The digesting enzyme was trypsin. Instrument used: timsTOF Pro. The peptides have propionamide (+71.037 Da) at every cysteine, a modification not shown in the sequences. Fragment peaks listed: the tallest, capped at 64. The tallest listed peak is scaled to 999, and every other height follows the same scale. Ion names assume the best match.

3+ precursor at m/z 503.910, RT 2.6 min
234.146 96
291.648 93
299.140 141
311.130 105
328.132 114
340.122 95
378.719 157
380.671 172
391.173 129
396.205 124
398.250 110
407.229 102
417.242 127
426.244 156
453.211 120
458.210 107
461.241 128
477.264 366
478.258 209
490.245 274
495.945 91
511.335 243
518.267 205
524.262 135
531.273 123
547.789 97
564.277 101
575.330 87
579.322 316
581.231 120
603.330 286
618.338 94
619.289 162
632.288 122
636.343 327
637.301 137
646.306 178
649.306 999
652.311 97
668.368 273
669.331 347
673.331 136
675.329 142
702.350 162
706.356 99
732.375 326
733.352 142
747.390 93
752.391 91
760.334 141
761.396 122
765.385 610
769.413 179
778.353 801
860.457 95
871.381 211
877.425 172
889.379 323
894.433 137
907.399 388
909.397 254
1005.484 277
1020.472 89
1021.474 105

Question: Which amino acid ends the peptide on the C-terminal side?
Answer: The residue is arginine (R).

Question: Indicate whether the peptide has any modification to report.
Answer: Yes (oxidation on M2).

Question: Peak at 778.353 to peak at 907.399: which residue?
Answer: The distance between the peaks is 129.046, which fits the residue mass of glutamate (E), 129.043.

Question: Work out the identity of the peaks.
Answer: 477.264 y3 +CKR, 649.306 y5 +GD, 778.353 y6 +E, 907.399 y7 +E, 1020.472 y8 +I, 391.173 b3 +RM(+15.99)S, 490.245 b4 +V, 603.330 b5 +I, 732.375 b6 +E, 632.288 y5-NH3, 760.334 y6-H2O, 380.671 y6-H2O²⁺, 889.379 y7-H2O, 426.244 b4-CH4SO, 575.330 a5, 1021.474 y8 isotope

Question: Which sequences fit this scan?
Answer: RM(+15.99)SVIEEGDCKR
P(correct): 99%
Runners-up: none found

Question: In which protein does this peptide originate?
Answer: Glycogen phosphorylase, brain form (PYGB, P11216), residues 428 to 439.

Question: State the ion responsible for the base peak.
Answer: Ion y5 is the peak at m/z 649.306: the last 5 residues (GDCKR), charge 1+.

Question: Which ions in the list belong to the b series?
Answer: b3, b4, b5 and b6.

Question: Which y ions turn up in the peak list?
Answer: y3, y5, y6, y7 and y8.